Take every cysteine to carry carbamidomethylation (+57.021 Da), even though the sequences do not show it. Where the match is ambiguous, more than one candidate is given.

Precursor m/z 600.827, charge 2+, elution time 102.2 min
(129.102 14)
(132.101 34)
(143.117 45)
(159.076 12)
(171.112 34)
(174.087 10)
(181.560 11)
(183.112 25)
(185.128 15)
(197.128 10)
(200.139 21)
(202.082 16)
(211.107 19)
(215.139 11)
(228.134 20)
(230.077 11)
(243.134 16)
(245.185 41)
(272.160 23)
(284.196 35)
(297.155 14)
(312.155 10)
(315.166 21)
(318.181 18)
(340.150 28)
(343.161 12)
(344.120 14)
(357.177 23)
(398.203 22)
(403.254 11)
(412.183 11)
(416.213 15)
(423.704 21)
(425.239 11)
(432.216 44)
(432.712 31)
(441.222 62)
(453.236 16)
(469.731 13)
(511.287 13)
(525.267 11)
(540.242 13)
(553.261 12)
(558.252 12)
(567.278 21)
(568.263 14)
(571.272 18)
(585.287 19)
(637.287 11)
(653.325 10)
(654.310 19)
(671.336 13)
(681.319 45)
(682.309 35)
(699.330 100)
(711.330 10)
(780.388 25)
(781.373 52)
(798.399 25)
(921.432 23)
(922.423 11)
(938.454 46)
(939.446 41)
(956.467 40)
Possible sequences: {"QVELDNVTGLL": "near certain"}
Intensity explained: 64%; Bonds covered: 7 of 10; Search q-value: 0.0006; Precursor neutral mass: 1199.639 Da
Peak annotations: y1 = 132.10; internal-GL-CO = 143.12; internal-TG = 159.08; internal-GL = 171.11; a2 = 200.14; internal-DN-CO = 202.08; b2-NH3 = 211.11; internal-EL-CO = 215.14; b2 = 228.13; internal-DN = 230.08; internal-EL = 243.13; y2 = 245.19; internal-TGL = 272.16; y3-H2O = 284.20; internal-NVT-H2O = 297.16; internal-NVT = 315.17; b3-NH3 = 340.15; internal-LDN = 343.16; b3 = 357.18; y4 = 403.25; b4-NH3 = 453.24; b5-H2O = 567.28; b5-NH3 = 568.26; b5 = 585.29; a6 = 671.34; b6-H2O = 681.32; b6-NH3 = 682.31; b6 = 699.33; b7-H2O = 780.39; b7-NH3 = 781.37; b7 = 798.40; b9-H2O = 938.45; b9-NH3 = 939.45; b9 = 956.47

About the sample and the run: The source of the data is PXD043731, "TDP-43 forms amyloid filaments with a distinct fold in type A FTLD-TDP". The biological source of the sample is Homo sapiens. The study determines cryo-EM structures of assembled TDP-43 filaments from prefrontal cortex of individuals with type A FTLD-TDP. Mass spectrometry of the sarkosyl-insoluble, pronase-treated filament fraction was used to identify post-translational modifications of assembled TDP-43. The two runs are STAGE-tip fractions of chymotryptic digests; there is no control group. The digestion used chymotrypsin. Precursors were fragmented using HCD; instrument: Orbitrap Eclipse.